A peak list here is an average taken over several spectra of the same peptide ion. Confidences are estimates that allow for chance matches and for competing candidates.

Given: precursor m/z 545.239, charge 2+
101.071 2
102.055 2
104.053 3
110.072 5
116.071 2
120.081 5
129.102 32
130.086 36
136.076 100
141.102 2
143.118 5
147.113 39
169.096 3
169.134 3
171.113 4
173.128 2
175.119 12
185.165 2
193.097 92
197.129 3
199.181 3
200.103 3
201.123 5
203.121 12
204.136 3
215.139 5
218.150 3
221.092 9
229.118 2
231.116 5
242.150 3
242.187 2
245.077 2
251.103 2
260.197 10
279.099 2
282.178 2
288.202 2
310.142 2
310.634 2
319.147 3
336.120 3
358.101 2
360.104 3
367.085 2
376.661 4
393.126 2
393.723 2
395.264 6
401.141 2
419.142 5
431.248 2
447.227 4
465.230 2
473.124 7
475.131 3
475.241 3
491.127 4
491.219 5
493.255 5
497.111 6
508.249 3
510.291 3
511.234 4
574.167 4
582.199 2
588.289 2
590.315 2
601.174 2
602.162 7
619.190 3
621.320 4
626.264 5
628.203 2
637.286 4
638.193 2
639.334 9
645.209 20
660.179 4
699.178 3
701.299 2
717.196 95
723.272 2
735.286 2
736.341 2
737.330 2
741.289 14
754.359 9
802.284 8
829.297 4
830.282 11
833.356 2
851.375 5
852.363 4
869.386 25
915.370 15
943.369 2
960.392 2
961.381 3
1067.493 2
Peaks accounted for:
| m/z | ion |
|---|---|
| 102.055 | imm. E |
| 129.102 | y1-H2O |
| 130.086 | y1-NH3 |
| 136.076 | imm. Y |
| 147.113 | y1 |
| 193.097 | a2 |
| 201.123 | internal DI-CO |
| 221.092 | b2 |
| 229.118 | internal DI |
| 242.187 | y2-H2O |
| 245.077 | internal ED |
| 251.103 | internal YD-CO |
| 260.197 | y2 |
| 279.099 | internal YD |
| 336.120 | b3 |
| 473.124 | b4 |
| 497.111 | internal DD[Cation:Na]ED |
| 717.196 | b6 |
| 736.341 | y6-H2O |
| 737.330 | y6-NH3 |
| 754.359 | y6 |
| 802.284 | a7 |
| 830.282 | b7 |
| 851.375 | y7-H2O |
| 852.363 | y7-NH3 |
| 869.386 | y7 |
| 915.370 | a8 |
| 943.369 | b8 |
Call: GYDDEDILK, carrying a sodium ion in place of a proton (+21.982 Da) at an undetermined site (0.99)
Protein match: Outer membrane porin C (ompC, P06996); Organism: Escherichia coli

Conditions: organism=Escherichia coli. These are HCD spectra.